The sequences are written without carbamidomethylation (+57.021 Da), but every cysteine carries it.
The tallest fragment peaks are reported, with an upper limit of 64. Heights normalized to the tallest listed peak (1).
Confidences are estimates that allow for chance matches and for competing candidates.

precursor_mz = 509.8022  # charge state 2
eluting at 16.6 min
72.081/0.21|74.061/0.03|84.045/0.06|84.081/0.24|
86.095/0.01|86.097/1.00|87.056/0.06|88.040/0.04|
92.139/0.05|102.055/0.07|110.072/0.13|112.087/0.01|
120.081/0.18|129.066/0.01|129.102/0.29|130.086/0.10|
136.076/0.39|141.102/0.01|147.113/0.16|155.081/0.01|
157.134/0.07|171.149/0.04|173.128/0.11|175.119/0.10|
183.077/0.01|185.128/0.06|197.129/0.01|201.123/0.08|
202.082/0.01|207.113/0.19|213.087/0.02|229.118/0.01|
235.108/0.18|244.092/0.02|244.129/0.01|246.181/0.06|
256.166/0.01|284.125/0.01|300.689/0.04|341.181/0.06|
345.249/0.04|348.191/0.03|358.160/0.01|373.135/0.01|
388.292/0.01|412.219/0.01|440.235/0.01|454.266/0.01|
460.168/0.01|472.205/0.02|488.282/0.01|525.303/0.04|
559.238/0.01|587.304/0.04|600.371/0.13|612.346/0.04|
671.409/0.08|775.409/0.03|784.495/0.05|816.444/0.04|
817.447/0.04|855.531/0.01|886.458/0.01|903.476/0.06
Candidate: YAIAPDKIK
ID confidence: confident
Modifications: none | Elemental formula: C48H79N11O13 | Monoisotopic mass: 1017.5859 Da | Order not shown by the fragments: P5-D6, K7-I8
Fragment matches: 147.113 y1, 388.292 y3, 600.371 y5, 300.689 y5++, 671.409 y6, 784.495 y7, 855.531 y8, 235.108 b2, 348.191 b3, 129.102 y1-H2O, 130.086 y1-NH3, 207.113 a2, 157.134 int. AI-CO, 185.128 int. AI, 213.087 int. PD, 244.129 int. DK, 256.166 int. AIA, 284.125 int. APD, 341.181 int. PDK, 412.219 int. APDK, 454.266 int. PDKI, 84.081 Imm-K-NH3, 86.097 Imm-L/I, 88.040 Imm-D, 136.076 Imm-Y

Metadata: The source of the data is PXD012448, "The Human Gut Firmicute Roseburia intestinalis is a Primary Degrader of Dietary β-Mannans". This sample is of Roseburia intestinalis L1-82 origin. Sample details: strain: L1-82; genome: PRJNA30005; medium: YCFA with 0.5% glucose; time: mid-exponential phase. The proteins underwent trypsin digestion. Precursors were fragmented using HCD; instrument: Q Exactive.